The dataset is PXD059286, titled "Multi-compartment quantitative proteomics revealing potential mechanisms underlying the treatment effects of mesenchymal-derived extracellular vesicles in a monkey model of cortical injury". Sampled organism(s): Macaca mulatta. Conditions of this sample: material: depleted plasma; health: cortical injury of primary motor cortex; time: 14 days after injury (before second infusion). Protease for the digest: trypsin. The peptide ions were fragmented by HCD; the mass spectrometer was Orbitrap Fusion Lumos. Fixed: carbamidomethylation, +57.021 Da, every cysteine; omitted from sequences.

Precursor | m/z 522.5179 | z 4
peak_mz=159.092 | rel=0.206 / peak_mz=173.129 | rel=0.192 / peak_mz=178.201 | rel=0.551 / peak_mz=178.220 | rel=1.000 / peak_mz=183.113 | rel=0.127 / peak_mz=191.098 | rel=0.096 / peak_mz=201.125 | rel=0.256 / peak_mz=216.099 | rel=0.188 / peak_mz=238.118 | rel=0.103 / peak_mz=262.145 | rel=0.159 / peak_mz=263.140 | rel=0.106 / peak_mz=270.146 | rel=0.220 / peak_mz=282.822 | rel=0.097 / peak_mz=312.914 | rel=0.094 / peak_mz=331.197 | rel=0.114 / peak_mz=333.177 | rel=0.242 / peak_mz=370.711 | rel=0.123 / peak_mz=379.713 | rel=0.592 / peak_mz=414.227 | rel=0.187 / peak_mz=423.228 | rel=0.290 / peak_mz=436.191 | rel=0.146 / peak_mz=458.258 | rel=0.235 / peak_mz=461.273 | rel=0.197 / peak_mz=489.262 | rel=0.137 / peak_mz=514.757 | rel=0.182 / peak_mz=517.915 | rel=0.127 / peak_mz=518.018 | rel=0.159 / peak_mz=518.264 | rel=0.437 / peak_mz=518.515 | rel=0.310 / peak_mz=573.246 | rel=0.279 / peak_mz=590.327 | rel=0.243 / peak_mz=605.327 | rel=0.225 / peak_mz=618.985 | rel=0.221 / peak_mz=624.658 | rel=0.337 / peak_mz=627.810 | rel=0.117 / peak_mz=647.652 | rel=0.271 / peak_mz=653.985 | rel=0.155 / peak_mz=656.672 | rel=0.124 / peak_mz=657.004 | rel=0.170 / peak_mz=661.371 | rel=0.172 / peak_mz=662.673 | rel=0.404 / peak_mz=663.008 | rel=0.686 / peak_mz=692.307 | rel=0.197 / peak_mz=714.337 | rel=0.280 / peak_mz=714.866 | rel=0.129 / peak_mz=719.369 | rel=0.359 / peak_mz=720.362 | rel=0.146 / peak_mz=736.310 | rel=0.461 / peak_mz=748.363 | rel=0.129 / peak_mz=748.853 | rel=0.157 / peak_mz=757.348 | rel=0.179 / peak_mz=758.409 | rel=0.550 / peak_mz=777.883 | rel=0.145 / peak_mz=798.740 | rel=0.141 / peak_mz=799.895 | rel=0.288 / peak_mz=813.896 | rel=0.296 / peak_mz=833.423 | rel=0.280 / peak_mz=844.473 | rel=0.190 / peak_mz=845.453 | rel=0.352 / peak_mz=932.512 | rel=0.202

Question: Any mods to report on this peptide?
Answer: No reportable modification.

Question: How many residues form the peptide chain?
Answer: 17 residues.

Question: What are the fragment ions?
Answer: 333.18 = y3 +ADK, 461.27 = y4 +K, 331.20 = y6^2 +SL, 624.66 = y15^3, 662.67 = y16^3 +N, 216.10 = b2 +TN, 757.35 = b12^2, 813.90 = b13^2 +L, 647.65 = b16^3 +KAD, 719.37 = b6-H2O, 518.02 = prec-H2O^4, 518.26 = prec-NH3^4, 458.26 = ESLK internal, 518.52 = prec-NH3^4 M+1, 663.01 = y16^3 M+1

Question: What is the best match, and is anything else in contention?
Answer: TNFAFRRPCFESLKADK [very strong]

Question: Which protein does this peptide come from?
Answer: Afamin (AFM, A0A5F7ZHW4), residues 501 to 517 (other genes whose proteins hold it: 1).

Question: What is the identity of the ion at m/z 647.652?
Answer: Peak m/z 647.652 -> b16^3: the first 16 residues (TNFAFRRPCFESLKAD), charge 3+.